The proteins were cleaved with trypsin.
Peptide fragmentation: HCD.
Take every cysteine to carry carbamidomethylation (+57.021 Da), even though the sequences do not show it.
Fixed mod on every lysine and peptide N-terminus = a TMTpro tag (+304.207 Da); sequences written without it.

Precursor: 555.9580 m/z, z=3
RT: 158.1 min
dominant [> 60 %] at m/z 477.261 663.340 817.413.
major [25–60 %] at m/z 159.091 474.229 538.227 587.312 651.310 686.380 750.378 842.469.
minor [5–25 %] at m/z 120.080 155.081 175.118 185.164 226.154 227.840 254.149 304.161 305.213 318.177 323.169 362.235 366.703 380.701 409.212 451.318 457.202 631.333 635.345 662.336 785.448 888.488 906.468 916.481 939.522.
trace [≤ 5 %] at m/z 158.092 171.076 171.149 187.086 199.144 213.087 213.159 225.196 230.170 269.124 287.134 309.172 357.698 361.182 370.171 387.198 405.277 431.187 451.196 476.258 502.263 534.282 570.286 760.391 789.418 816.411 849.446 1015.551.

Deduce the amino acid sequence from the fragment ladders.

Neutral precursor mass: 1664.852 Da, from m/z 555.9580 at charge 3+.

y ladder (C-terminus first), start = water + proton (19.018):
y1 175.118: +156.100 = R
y2 304.161: +129.043 = E
y3 451.196: +147.035 = M(+15.99)
y4 538.227: +87.031 = S
y5 651.310: +113.083 = L/I
y6 750.378: +99.068 = V
y7 849.446: +99.068 = V
y8 906.468: +57.022 = G
From the last y ion up to MH+: 759.39 = an unresolved gap

b series, N-terminal residue first, counted from a proton (1.007):
b1 362.235: +361.228 = G with the terminal +304.21
b2 477.261: +115.026 = D
b3 663.340: +186.079 = W
b4 760.391: +97.051 = P
b5 817.413: +57.022 = G
b6 916.481: +99.068 = V
b7 1015.551: +99.070 = V

Assigned peptide GDWPGVVLSM[Oxidation]ER, theoretical mass 1664.852 Da. The masses do not tell L from I, so that choice is not read from the ladders.

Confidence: almost certain, 99%
Fragment annotation: 155.081 -> int PG; 158.092 -> y1-NH3; 159.091 -> imm W; 171.149 -> int VV-CO; 175.118 -> y1; 185.164 -> int VL-CO; 199.144 -> int VV; 213.159 -> int VL; 254.149 -> int PGV; 287.134 -> y2-NH3; 304.161 -> y2; 305.213 -> intact tag; 362.235 -> b1; 387.198 -> y3-CH4SO; 451.196 -> y3; 474.229 -> y4-CH4SO; 477.261 -> b2; 502.263 -> y9²⁺; 538.227 -> y4; 587.312 -> y5-CH4SO; 635.345 -> a3; 651.310 -> y5; 663.340 -> b3; 686.380 -> y6-CH4SO; 750.378 -> y6; 760.391 -> b4; 785.448 -> y7-CH4SO; 789.418 -> a5; 817.413 -> b5; 842.469 -> y8-CH4SO; 849.446 -> y7; 888.488 -> a6; 906.468 -> y8; 916.481 -> b6; 939.522 -> y9-CH4SO; 1015.551 -> b7